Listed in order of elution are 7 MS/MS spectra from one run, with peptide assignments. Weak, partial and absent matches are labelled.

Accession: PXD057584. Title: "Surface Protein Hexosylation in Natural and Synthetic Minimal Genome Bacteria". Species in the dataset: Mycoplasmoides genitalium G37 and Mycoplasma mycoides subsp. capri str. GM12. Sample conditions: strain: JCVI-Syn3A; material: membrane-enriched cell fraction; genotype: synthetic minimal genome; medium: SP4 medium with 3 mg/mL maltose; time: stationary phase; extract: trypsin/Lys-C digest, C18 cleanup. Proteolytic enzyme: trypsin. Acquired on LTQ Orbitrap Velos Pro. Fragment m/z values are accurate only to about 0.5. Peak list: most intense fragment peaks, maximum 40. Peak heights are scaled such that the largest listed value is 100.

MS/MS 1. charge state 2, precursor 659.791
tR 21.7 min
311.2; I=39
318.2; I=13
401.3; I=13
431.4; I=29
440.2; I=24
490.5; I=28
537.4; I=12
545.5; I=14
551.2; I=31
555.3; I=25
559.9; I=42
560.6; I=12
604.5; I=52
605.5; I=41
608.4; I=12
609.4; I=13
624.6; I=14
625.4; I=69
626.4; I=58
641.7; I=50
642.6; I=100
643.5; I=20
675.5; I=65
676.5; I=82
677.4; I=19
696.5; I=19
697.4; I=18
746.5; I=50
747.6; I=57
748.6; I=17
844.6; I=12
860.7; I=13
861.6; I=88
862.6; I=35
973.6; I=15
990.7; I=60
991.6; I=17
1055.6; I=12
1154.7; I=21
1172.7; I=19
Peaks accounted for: y4 490.5; y6 676.5; y7 747.6; y8 861.6; y8^2 431.4; y9 990.7; y10^2 559.9; y8-NH3 844.6; y9-NH3 973.6; b3-H2O 311.2; b5-NH3 555.3; b6-H2O 625.4; b7-H2O 696.5; b10-H2O 1055.6; b11-H2O 1154.7; b11 or y11-NH3 1172.7; y6 M+1 677.4; y7 M+1 748.6; y8 M+1 862.6; y9 M+1 991.6
ID: EAQENAAN(deam)DEVK
Assignment confidence: 90%
Could also be: EAQEN(deam)AANDEVK, probability 5%
Formula: C52H83N15O25
Monoisotopic mass: 1317.5685 Da
Share of listed intensity explained: 53%
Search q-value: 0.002

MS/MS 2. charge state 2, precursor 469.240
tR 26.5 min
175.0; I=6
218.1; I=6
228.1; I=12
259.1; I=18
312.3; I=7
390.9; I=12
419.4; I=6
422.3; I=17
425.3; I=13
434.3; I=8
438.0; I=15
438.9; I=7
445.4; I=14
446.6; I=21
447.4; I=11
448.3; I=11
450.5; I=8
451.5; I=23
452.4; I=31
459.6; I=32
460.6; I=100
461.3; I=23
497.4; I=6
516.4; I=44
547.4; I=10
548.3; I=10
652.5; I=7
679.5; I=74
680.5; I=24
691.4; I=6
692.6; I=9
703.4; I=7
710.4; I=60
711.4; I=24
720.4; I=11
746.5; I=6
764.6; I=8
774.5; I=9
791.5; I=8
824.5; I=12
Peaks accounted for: y2 218.1; y4 445.4; y5 516.4; y6 679.5; b2 259.1; b3 422.3; b6 720.4; b7 791.5; b6-NH3 703.4; b7-NH3 774.5; parent-H2O^2 460.6; y6 M+1 680.5
ID: (cam)-SNYANIAK
Assignment confidence: 60%
Could also be: other, probability 40%

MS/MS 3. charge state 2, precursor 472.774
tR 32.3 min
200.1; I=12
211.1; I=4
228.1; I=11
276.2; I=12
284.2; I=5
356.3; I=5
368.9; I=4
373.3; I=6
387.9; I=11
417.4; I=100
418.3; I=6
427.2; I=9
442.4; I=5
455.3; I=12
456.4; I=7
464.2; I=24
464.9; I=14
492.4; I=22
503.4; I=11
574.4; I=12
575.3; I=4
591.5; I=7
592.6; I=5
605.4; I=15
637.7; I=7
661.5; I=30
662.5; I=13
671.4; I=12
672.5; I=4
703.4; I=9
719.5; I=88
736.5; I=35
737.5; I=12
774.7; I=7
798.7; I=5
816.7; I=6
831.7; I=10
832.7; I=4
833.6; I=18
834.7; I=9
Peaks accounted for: y4 503.4; y5 574.4; y6 661.5; y7 774.7; y7^2 387.9; y8 831.7; b3 284.2; b5 442.4; b8 798.7; y3-NH3 373.3; parent-H2O^2 464.2; y5 M+1 575.3; y6 M+1 662.5; y8 M+1 832.7
ID: LGISAIQDK
Assignment confidence: 99%
Could also be: n/a
Formula: C41H73N11O14
Monoisotopic mass: 943.5338 Da
Share of listed intensity explained: 25%
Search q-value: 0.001
Termini: one end was not made by the enzyme

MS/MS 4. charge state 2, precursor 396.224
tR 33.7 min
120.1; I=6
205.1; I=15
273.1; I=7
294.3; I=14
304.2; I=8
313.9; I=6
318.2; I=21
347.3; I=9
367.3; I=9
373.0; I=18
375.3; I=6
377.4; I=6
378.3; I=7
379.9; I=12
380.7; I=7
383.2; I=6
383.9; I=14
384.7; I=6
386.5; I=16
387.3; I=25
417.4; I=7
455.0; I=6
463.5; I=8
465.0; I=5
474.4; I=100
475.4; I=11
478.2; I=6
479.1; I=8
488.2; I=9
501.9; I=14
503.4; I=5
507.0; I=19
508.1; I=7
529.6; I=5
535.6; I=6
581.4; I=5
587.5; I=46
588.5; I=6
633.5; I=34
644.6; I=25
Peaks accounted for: y2 304.2; y3 417.4; y4 474.4; y5 587.5; y5^2 294.3; y6 644.6; b2 205.1; b3 318.2; b4 375.3; b5 488.2; parent-H2O^2 387.3; y4 M+1 475.4; y5 M+1 588.5
ID: FGIGIER
Assignment confidence: 98%
Could also be: n/a
Formula: C36H58N10O10
Monoisotopic mass: 790.4337 Da
Share of listed intensity explained: 53%
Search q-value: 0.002
Termini: one end was not made by the enzyme

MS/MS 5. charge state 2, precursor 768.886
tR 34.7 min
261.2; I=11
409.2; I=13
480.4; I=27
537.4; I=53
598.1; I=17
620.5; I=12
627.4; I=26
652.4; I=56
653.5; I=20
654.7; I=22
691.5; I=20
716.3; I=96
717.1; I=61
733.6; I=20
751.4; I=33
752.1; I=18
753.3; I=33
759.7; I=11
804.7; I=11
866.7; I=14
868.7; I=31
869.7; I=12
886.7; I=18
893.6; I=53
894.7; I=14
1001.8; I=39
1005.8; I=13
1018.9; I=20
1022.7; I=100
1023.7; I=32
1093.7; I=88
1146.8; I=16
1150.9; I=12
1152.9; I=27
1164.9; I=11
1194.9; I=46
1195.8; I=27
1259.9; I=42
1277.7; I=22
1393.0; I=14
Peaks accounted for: y2 261.2; y6 620.5; y7 691.5; y8 804.7; b8 733.6; y9-NH3 886.7; y10 or b11 1018.9
ID: IGGGSFDVIATSGNNK
Assignment confidence: 65%
Could also be: other, probability 35%

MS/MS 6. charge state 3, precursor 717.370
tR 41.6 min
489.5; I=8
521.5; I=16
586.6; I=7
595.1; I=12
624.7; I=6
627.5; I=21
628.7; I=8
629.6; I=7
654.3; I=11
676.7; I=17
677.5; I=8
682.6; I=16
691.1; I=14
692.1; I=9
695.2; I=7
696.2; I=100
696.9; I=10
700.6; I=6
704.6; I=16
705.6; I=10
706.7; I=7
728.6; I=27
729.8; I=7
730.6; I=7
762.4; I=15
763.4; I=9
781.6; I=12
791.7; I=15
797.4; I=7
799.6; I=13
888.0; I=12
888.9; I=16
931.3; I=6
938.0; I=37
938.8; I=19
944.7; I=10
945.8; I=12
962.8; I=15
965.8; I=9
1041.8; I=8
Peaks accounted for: y5 627.5; y6 728.6; y7 799.6; y8 962.8; b7 797.4; b9 1041.8; b9^2 521.5; b10^2 595.1; b11^2 676.7; b13^2 762.4; y7-H2O 781.6; y8-H2O 944.7; y6 M+1 729.8
ID: (cam)-GEVKDPNMLFYATPEILR
Assignment confidence: 25%
Could also be: other, probability 75%

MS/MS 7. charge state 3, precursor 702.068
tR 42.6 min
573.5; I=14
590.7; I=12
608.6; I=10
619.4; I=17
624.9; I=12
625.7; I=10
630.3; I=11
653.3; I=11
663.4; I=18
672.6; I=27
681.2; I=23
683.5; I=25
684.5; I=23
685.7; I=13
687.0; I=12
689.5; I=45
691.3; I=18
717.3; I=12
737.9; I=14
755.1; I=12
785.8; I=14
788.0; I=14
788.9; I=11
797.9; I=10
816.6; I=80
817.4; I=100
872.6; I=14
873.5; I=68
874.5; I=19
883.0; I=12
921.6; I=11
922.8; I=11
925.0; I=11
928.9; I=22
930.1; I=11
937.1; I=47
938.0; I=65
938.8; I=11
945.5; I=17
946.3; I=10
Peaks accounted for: nothing assigned
ID: not identified